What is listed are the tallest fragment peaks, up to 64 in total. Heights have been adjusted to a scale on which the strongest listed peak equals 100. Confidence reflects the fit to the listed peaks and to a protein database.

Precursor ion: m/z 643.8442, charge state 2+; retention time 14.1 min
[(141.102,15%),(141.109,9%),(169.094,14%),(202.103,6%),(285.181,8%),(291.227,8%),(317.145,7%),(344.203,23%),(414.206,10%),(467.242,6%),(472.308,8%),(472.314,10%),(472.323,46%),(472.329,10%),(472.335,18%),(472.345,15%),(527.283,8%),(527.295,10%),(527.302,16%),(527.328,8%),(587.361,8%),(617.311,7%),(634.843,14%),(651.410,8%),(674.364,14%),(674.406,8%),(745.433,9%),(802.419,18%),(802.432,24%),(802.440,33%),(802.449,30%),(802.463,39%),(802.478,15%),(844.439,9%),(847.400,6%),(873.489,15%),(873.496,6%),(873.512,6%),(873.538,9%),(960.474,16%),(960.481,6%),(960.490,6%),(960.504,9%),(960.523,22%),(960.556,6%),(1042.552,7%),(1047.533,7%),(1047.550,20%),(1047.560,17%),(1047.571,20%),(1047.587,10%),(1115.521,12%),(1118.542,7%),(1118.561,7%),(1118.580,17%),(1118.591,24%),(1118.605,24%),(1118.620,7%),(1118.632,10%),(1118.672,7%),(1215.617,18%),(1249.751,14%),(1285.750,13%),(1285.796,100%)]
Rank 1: APASSAGASDARLL - high, 99%
Chemical formula: C53H91N17O20; Monoisotopic mass: 1285.6626 Da; Precursor mass error: +8.7 ppm; Backbone bonds with an ion: 10 of 13; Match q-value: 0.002; Protein match: Lysophosphatidylcholine acyltransferase 1 (LPCAT1, Q8NF37); Protein positions: 11-24; Taxon: Homo sapiens; Precursor neutral mass: 1285.674 Da
Labelled peaks:
a2 141.102
b2 169.094
internal ASSA 317.145
b5 414.206
b6-18 467.242
y4 472.323
y5 587.361
precursor-18(2+) 634.843
y6 674.364
y7 745.433
y8 802.440
y9 873.489
y10 960.504
y11 1047.550
y12 1118.580
y13 1215.617

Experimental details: Species of origin: Homo sapiens. Sample details: run type: fraction series; strain: IHW09063; material: HLA-homozygous B lymphoblastoid cells; medium: RPMI with 15% fetal bovine serum and sodium pyruvate; extract: HLA-DQ-bound peptides (SPVL3 antibody affinity eluate); fraction: RP-HPLC fraction 18. These peptides were analyzed without prior protease digestion. Data were collected on TripleTOF 5600.